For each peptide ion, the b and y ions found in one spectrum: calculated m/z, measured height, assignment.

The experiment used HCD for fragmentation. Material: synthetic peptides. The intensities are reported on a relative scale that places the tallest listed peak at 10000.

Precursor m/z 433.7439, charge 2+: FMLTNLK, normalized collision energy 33
• [147.113]=2925 y1
• [260.197]=3267 y2
• [279.116]=2271 b2
• [374.240]=3835 y3
• [475.287]=7222 y4
• [493.248]=699 b4
• [588.372]=10000 y5
• [719.412]=5327 y6

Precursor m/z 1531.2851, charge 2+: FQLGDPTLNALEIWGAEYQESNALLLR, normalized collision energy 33
• [175.119]=8765 y1
• [276.134]=6768 b2
• [288.203]=3152 y2
• [389.218]=1173 b3
• [401.287]=1470 y3
• [514.371]=1327 y4
• [561.267]=1271 b5
• [585.408]=1299 y5
• [699.451]=1311 y6
• [786.483]=3152 y7
• [872.451]=1276 b8
• [915.526]=2205 y8
• [946.481]=719 y16²⁺
• [1043.584]=1647 y9
• [1057.531]=1061 b10
• [1206.648]=4631 y10
• [1299.658]=1047 b12
• [1335.690]=2346 y11
• [1406.727]=2018 y12
• [1463.749]=10000 y13
• [1649.828]=9844 y14
• [1762.912]=3191 y15
• [1891.955]=2156 y16

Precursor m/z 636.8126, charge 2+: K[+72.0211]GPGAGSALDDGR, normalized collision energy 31
• [175.119]=3110 y1
• [232.140]=2964 y2
• [258.145]=2303 b2
• [347.167]=1743 y3
• [355.198]=493 b3
• [412.219]=1898 b4
• [483.256]=1364 b5
• [508.244]=10000 y11²⁺
• [536.755]=1290 y12²⁺
• [549.757]=189 b12²⁺
• [575.278]=1187 y5
• [646.315]=1256 y6
• [698.347]=129 b8
• [733.348]=1315 y7
• [790.369]=4658 y8
• [861.406]=1816 y9
• [926.458]=28 b10
• [1015.480]=3733 y11
• [1041.485]=21 b11
• [1072.502]=2246 y12
• [1098.506]=332 b12